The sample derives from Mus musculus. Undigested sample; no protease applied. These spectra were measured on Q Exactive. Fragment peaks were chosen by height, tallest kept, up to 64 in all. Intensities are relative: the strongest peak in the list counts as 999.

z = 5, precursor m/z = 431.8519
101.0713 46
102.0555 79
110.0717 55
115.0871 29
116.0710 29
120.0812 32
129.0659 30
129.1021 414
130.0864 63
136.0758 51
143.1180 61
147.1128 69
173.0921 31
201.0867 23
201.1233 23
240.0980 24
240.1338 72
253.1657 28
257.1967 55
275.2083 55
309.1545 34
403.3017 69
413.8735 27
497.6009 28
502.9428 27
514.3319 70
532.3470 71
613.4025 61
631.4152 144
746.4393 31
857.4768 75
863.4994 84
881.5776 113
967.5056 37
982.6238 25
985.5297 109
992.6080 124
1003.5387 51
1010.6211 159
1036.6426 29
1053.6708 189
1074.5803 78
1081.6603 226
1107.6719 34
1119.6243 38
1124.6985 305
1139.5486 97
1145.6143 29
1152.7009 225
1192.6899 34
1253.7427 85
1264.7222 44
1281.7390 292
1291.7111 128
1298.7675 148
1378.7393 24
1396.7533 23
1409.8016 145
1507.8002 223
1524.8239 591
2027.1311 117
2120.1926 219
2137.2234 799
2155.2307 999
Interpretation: GIRAKRAKEAAEQDVEKKK
Confidence in the match: confident
Mods: none | Formula: C91H163N31O29 | Calculated monoisotopic mass: 2154.2233 Da | Intensity explained: 70% | Cleavages seen: 11 of 18 | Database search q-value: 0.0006 | Taxon: Mus musculus | Order not shown by the fragments: G1-K8
Identified fragments:
101.0713 46 Q immonium
102.0555 79 E immonium
110.0717 55 n/a
115.0871 29 n/a
116.0710 29 n/a
120.0812 32 n/a
129.0659 30 n/a
129.1021 414 y1-H2O
130.0864 63 y1-NH3
136.0758 51 n/a
143.1180 61 a2
147.1128 69 y1
173.0921 31 int. EA-CO
201.0867 23 int. EA
201.1233 23 n/a
240.0980 24 n/a
240.1338 72 n/a
253.1657 28 n/a
257.1967 55 y2-H2O
275.2083 55 y2
309.1545 34 n/a
403.3017 69 y3
413.8735 27 n/a
497.6009 28 n/a
502.9428 27 n/a
514.3319 70 y4-H2O
532.3470 71 y4
613.4025 61 y5-H2O
631.4152 144 y5
746.4393 31 y6
857.4768 75 y7-NH3
863.4994 84 n/a
881.5776 113 b8
967.5056 37 n/a
982.6238 25 a9
985.5297 109 y8-H2O
992.6080 124 b9-H2O
1003.5387 51 y8
1010.6211 159 b9
1036.6426 29 n/a
1053.6708 189 a10
1074.5803 78 y9
1081.6603 226 b10
1107.6719 34 n/a
1119.6243 38 n/a
1124.6985 305 a11
1139.5486 97 n/a
1145.6143 29 y10
1152.7009 225 b11
1192.6899 34 n/a
1253.7427 85 a12
1264.7222 44 b12-NH3
1281.7390 292 b12
1291.7111 128 n/a
1298.7675 148 n/a
1378.7393 24 n/a
1396.7533 23 n/a
1409.8016 145 b13
1507.8002 223 b14-NH3
1524.8239 591 b14
2027.1311 117 n/a
2120.1926 219 n/a
2137.2234 799 n/a
2155.2307 999 p